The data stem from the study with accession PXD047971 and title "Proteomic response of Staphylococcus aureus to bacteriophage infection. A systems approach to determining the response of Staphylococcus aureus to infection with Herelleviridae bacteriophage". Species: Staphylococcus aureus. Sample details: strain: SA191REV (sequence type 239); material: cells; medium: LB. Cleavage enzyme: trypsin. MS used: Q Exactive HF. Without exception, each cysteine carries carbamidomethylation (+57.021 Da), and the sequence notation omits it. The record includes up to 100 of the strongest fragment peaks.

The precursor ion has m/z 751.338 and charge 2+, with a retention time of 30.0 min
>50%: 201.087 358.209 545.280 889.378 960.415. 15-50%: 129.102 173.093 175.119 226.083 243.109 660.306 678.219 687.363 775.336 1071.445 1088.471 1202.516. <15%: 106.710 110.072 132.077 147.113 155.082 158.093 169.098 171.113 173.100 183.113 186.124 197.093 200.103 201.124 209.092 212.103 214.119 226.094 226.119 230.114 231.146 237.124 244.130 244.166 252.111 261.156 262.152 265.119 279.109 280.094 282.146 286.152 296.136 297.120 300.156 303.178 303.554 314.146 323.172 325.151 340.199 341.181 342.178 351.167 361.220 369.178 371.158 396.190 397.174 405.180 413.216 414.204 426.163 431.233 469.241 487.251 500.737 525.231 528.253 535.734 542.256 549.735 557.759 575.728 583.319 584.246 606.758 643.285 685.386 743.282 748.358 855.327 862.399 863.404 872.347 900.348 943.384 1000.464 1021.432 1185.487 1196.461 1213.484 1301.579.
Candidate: AEVNQANDDNQQR
Match confidence: secure
Other contenders: none close
Modified residues: none | Theoretical neutral mass: 1500.6553 Da | Backbone bonds with an ion: 11 of 12 | Source protein: Dihydrolipoyllysine-residue succinyltransferase component of 2-oxoglutarate dehydrogenase complex (odhB, Q99U75) | Organism: Staphylococcus aureus
Fragment matches: {"y1-NH3": 158.093, "a2": 173.093, "y1": 175.119, "internal-VN-CO": 186.124, "internal-QA": 200.103, "b2": 201.087, "internal-VN": 214.119, "internal-NQ": 243.109, "b3-H2O": 282.146, "y2-NH3": 286.152, "b3": 300.156, "y2": 303.178, "internal-NQA": 314.146, "internal-VNQ": 342.178, "b4-H2O": 396.190, "b4-NH3": 397.174, "internal-VNQA": 413.216, "b4": 414.204, "y3": 431.233, "b5-NH3": 525.231, "y4-NH3": 528.253, "y9-H2O^2": 535.734, "b5": 542.256, "y4": 545.280, "y5-NH3": 643.285, "y5": 660.306, "y6": 775.336, "y7-NH3": 872.347, "y7": 889.378, "y8-NH3": 943.384, "y8": 960.415, "b10": 1071.445, "y9": 1088.471, "y10-NH3": 1185.487, "y10": 1202.516, "y11": 1301.579}